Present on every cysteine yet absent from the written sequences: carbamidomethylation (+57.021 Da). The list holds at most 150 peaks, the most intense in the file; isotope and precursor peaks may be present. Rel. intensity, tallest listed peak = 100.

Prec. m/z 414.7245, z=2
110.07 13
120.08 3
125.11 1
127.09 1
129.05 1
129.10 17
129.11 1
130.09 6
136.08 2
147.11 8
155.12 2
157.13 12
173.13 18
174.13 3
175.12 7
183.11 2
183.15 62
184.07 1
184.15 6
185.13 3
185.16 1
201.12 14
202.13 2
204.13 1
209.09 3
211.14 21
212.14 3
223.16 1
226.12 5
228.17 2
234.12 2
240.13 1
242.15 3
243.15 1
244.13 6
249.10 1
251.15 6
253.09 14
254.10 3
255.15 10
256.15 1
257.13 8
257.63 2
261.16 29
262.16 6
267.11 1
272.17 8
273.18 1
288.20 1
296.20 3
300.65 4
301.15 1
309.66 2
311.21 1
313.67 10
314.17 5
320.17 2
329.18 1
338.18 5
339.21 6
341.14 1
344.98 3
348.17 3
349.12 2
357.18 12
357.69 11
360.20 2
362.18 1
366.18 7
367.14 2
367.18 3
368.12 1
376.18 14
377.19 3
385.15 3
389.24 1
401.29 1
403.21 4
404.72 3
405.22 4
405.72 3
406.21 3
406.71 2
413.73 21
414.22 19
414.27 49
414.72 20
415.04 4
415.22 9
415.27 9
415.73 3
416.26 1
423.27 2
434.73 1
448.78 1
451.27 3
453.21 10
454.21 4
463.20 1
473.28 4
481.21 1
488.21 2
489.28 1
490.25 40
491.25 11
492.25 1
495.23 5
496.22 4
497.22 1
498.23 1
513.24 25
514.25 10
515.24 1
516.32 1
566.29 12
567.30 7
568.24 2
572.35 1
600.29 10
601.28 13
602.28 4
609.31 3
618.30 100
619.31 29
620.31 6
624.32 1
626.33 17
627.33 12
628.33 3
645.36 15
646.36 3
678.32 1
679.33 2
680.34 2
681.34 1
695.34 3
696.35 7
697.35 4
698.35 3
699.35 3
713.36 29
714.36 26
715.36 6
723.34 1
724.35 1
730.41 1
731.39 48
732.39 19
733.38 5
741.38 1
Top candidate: PLQSMPR (99%)
Mods: none
Calculated monoisotopic mass: 827.4324 Da
Precursor error: +2.5 ppm
Bonds covered: 6 of 6
From protein: ATPase SWSAP1 (SWSAP1, Q6NVH7)
Residues: 44-50
Taxon: Homo sapiens
Observed mass: 827.434 Da
Fragment assignments: y5 618.30; a2 183.15; y6 731.39; y4 490.25; y5 isotope 619.31; b2 211.14; precursor++ 414.72; y6 isotope 732.39; y5-NH3 601.28; y4 isotope 491.25; y2-NH3 255.15; y5-H2O 600.29; precursor++ isotope 415.22; y2 272.17; y1 175.12; b3 339.21; y5 2nd isotope 620.31; a2 isotope 184.15; y5-NH3 isotope 602.28; y3 403.21; y5-H2O++ 300.65; precursor-NH3++ 406.21; internal-LQ 242.15; precursor++ 2nd isotope 415.73; precursor-NH3++ isotope 406.71; y5++ 309.66; y4 2nd isotope 492.25; y5-H2O++ isotope 301.15; a3 311.21; y2-NH3 isotope 256.15; internal-LQS 329.18; y2 isotope 273.18

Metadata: This sample is of Homo sapiens origin. Digestion of the proteins employed trypsin. The spectra were recorded with HCD fragmentation.